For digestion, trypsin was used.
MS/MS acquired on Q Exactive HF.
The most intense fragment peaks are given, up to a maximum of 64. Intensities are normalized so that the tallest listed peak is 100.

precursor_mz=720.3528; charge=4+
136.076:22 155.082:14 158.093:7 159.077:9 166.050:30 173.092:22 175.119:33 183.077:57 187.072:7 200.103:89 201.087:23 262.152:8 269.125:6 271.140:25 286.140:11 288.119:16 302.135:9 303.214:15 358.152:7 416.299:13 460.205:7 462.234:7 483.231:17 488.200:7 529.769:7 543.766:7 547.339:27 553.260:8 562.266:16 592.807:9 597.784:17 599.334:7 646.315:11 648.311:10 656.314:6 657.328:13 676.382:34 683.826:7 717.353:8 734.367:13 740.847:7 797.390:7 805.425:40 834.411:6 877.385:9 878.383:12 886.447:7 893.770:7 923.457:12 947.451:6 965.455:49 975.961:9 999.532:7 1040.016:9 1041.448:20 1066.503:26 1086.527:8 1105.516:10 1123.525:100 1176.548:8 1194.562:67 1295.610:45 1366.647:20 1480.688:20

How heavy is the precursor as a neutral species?
2877.382 Da, i.e. (m/z − 1.00728) × 4.

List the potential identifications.
AQAETGEIKGHYLNATAGTC[Carbamidomethyl]EEMIKR
Confidence: almost certain
Close rivals: none close

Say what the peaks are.
m/z 136.076: imm(Y)
m/z 155.082: internal-AT-H2O
m/z 158.093: y1-NH3
m/z 159.077: internal-TG
m/z 173.092: internal-AT
m/z 175.119: y1
m/z 183.077: b2-NH3
m/z 187.072: internal-GE
m/z 200.103: b2
m/z 201.087: internal-AE
m/z 271.140: b3
m/z 288.119: internal-ETG
m/z 302.135: internal-AET
m/z 303.214: y2
m/z 358.152: internal-GHY
m/z 416.299: y3
m/z 462.234: internal-YLNA
m/z 483.231: y7++
m/z 547.339: y4
m/z 562.266: y9++
m/z 597.784: y10++
m/z 648.311: y11++
m/z 676.382: y5
m/z 683.826: y12++
m/z 740.847: y13++
m/z 797.390: y14++
m/z 805.425: y6
m/z 834.411: b16-NH3++
m/z 893.770: y24+++
m/z 947.451: y16++
m/z 965.455: y7
m/z 975.961: y17++
m/z 1040.016: y18++
m/z 1066.503: y8
m/z 1123.525: y9
m/z 1176.548: y10-H2O
m/z 1194.562: y10
m/z 1295.610: y11
m/z 1366.647: y12
m/z 1480.688: y13
Probably mixed in: GVEIYC[Carbamidomethyl]APTADSR/2 at m/z 719.84, with y2 262.152, b3 286.140, y6 646.315, y7 717.353, y8 877.385